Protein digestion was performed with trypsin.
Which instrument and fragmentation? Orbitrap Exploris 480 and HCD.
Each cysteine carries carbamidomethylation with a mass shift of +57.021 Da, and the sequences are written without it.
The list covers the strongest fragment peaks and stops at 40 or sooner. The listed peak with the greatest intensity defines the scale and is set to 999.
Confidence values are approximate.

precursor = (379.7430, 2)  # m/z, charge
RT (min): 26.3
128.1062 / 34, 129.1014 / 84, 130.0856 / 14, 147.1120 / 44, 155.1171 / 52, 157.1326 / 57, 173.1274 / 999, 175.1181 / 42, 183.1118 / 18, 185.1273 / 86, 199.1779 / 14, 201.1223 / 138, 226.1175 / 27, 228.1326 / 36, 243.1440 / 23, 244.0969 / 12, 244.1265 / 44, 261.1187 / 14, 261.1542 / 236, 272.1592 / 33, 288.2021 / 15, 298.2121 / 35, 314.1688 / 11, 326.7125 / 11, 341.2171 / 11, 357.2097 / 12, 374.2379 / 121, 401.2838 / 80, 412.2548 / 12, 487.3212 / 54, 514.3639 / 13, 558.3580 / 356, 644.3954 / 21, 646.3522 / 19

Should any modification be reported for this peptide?
No, none to report.

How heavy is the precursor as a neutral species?
Neutral mass = 2 × (m/z − 1.00728) = 757.471 Da.

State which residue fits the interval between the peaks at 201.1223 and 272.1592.
The residue mass of alanine (A) is 71.0371, which matches the gap of 71.0369.

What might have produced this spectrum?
{"SIALINK": "99%"}

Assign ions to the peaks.
173.1274 [a2], 558.3580 [y5], 261.1542 [y2], 201.1223 [b2], 374.2379 [y3], 185.1273 [IA internal], 129.1014 [y1-18], 157.1326 [IA-28 internal], 487.3212 [y4], 244.1265 [y2-17], 147.1120 [y1], 228.1326 [IN internal], 298.2121 [IAL internal], 272.1592 [b3], 243.1440 [y2-18], 183.1118 [b2-18], 130.0856 [y1-17], 412.2548 [ALIN internal], 357.2097 [y3-17], 341.2171 [LIN internal]

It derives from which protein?
Uncharacterized protein (lin-37, Q23482), residues 252 to 258.

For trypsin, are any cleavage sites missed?
Zero missed sites.